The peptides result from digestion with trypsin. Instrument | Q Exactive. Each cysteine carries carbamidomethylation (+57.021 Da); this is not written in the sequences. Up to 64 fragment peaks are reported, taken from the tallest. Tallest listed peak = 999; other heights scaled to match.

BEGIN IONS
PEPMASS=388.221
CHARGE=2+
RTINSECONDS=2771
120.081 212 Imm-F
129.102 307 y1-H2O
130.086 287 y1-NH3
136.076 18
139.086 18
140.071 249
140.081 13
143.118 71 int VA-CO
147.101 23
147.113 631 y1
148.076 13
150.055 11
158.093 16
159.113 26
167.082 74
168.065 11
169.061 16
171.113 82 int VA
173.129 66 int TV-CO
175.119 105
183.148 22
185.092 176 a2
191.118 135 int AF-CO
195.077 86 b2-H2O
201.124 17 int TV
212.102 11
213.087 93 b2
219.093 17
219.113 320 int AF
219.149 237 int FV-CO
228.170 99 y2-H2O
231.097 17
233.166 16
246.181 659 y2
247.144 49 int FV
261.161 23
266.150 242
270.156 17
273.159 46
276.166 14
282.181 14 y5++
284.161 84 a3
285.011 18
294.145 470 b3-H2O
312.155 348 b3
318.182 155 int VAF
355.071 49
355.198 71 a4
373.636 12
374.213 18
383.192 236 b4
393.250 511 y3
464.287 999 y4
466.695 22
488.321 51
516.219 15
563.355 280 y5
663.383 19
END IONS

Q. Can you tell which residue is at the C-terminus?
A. K (lysine).

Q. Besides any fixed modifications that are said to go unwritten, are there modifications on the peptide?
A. The answer is yes: cyclisation to pyroglutamate on the N-terminus.

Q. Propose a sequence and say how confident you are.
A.
- [-17.0265]-QTVAFVK: 0.99

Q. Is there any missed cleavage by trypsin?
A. No missed cleavages.